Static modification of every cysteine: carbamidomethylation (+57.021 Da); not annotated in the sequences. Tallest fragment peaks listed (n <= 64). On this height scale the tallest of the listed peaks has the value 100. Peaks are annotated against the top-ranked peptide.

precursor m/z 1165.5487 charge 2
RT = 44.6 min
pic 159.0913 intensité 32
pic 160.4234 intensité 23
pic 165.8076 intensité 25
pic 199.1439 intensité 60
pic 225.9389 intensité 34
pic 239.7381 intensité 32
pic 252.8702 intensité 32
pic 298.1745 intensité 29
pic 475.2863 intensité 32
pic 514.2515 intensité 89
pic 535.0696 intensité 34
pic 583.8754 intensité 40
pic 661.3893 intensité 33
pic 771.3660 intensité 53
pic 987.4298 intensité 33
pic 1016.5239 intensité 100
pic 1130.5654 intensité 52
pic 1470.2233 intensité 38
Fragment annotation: 475.29 is y4, 661.39 is y6, 1016.52 is y9, 1130.57 is y10, 298.17 is b3, 514.25 is b5, 771.37 is b7, 199.14 is a2, 159.09 is Imm-W
Candidate: (+26)-ISATDWAEGGWNPEESVQLSK (confidence 40%)

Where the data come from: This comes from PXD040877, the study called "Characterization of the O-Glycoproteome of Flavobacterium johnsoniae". Sample source (organism): Flavobacterium johnsoniae UW101. Recorded for this sample: strain: UW101; extract: SDS-PAGE gel bands, trypsin digest. Protease for the digest: trypsin. The data come from Orbitrap Fusion Lumos.